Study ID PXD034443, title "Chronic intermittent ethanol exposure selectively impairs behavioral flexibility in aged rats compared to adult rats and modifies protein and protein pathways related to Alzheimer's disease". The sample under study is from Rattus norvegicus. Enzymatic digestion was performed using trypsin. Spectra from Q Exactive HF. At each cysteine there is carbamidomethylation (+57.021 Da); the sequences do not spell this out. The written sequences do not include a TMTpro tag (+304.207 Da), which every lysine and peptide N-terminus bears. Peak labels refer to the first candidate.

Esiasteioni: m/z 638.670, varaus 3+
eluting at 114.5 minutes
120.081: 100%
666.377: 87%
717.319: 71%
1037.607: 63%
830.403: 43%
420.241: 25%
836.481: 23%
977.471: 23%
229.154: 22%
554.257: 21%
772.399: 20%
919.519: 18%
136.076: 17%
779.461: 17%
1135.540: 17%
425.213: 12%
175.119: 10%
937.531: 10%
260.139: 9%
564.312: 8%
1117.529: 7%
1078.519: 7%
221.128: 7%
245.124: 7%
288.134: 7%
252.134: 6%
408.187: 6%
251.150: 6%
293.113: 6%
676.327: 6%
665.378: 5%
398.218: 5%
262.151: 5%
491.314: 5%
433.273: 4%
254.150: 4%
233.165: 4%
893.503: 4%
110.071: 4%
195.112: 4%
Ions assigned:
175.119 y1 +R
262.151 y2 +S
425.213 y3 +Y
554.257 y4 +E
717.319 y5 +Y
830.403 y6 +L
977.471 y7 +F
1078.519 y8 +T
1135.540 y9 +G
420.241 b1 +D
666.377 b3 +VF
779.461 b4 +L
836.481 b5 +G
937.531 b6 +T
245.124 y2-NH3
408.187 y3-NH3
1117.529 y9-H2O
919.519 b6-H2O
491.314 a2
293.113 int YE
120.081 Imm-F
136.076 Imm-Y
Best match: DVFLGTFLYEYSR
Estimated confidence: 0.99
Lower-ranked matches: none
Elemental formula: C85[13C]7H133N17[15N]2O25 | Theoretical neutral mass: 1912.9896 Da | Intensity explained: 74% | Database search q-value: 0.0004 | Organism: Rattus norvegicus | Neutral mass: 1912.988 Da